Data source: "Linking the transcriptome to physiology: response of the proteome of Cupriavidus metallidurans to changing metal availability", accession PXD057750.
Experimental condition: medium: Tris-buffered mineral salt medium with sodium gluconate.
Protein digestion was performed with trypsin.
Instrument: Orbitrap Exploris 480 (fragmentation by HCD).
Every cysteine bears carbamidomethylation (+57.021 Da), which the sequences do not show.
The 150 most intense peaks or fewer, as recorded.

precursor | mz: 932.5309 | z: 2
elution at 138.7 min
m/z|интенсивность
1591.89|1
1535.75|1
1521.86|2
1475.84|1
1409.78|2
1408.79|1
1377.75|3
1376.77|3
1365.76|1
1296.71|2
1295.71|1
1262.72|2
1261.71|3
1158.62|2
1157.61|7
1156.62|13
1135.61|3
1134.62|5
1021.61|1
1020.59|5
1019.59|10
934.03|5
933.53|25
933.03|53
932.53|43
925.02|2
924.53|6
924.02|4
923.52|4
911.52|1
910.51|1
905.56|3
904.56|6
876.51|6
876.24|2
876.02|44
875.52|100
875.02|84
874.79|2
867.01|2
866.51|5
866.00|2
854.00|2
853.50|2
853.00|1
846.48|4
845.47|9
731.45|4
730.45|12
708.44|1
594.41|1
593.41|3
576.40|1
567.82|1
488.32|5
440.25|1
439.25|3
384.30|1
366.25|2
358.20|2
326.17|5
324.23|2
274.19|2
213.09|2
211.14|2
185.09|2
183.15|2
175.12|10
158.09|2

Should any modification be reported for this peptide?
No modifications to list.

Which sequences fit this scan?
DPILLRPVDDLELTVR, probability 99%

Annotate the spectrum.
y1-NH3 at 158.09, y1 at 175.12, int(PI-CO) at 183.15, a2 at 185.09, int(PI) at 211.14, b2 at 213.09, y2 at 274.19, int(PIL) at 324.23, b3 at 326.17, y3-NH3 at 358.20, b4 at 439.25, y4 at 488.32, b10²⁺ at 567.82, b6 at 708.44, y6 at 730.45, y6+i at 731.45, y7 at 845.47, y7+i at 846.48, y15-H2O²⁺ at 866.00, y15-NH3²⁺ at 866.51, y15-NH3²⁺+i at 867.01, y15²⁺ at 875.02, y15²⁺+i at 875.52, y15²⁺+2i at 876.02, y15²⁺+3i at 876.51, b8 at 904.56, b8+i at 905.56, prec-H2O²⁺ at 923.52, prec-H2O²⁺+i at 924.02, prec-H2O²⁺+2i at 924.53, prec²⁺ at 932.53, prec²⁺+i at 933.03, prec²⁺+2i at 933.53, prec²⁺+3i at 934.03, b9 at 1019.59, b9+i at 1020.59, b9+2i at 1021.61, b10 at 1134.62, y10 at 1156.62, y10+i at 1157.61, y10+2i at 1158.62, y11-NH3 at 1295.71, y11-NH3+i at 1296.71, y12-NH3 at 1408.79, y13-NH3 at 1521.86

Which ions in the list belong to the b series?
b2, b3, b4, b6, b8, b9 and b10.

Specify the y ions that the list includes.
y1, y2, y4, y6, y7, y10 and y15.

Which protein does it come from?
DNA-directed RNA polymerase subunit alpha (rpoA, Q1LI63), residues 248 to 263.